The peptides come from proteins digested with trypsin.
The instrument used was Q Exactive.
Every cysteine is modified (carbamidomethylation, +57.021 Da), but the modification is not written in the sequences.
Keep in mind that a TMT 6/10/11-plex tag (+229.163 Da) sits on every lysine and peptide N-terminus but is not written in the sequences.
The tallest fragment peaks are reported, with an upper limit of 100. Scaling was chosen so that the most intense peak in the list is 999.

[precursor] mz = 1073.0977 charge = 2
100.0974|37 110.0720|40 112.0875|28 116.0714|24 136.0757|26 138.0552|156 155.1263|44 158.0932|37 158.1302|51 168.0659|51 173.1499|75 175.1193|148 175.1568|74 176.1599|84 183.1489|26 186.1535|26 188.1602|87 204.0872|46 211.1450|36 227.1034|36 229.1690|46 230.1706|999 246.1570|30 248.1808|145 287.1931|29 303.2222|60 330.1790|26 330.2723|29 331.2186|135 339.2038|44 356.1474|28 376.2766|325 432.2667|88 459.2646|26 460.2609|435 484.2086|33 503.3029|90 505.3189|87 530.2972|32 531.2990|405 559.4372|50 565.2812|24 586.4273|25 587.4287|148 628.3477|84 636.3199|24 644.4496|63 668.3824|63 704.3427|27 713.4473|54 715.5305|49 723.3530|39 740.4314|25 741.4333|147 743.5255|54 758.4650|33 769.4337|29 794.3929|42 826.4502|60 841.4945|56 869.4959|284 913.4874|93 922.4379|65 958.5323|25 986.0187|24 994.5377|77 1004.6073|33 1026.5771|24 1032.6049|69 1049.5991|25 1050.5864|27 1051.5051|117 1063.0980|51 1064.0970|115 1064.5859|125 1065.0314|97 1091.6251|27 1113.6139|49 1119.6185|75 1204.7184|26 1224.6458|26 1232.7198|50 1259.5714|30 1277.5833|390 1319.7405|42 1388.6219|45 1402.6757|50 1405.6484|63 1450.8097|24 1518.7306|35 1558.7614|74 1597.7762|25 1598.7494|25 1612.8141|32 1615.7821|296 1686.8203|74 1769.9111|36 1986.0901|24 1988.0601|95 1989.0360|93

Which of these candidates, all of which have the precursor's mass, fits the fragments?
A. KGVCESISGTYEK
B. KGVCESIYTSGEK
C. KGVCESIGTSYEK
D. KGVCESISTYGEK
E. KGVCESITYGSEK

Select A (KGVCESISGTYEK). Totals of matched b and y ions: 18 for A, 14 for B, 15 for C, 16 for D and 14 for E.

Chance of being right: 99%
Peak labels:
intact tag	230.1706
y1	376.2766
b1	587.4287
precursor-17^2	1064.5859
precursor-18^2	1064.0970
y6	913.4874
y2	505.3189
b6	1119.6185
y12	1558.7614
b5	1032.6049
b2	644.4496
y3	668.3824
y5	826.4502
b3	743.5255
y10	1402.6757
b7	1232.7198
a1	559.4372
y8	1113.6139
a3	715.5305
b8	1319.7405
b12	1769.9111
y4	769.4337
a6	1091.6251
Imm-Y	136.0757
y9-18	1224.6458
a7	1204.7184
y7	1026.5771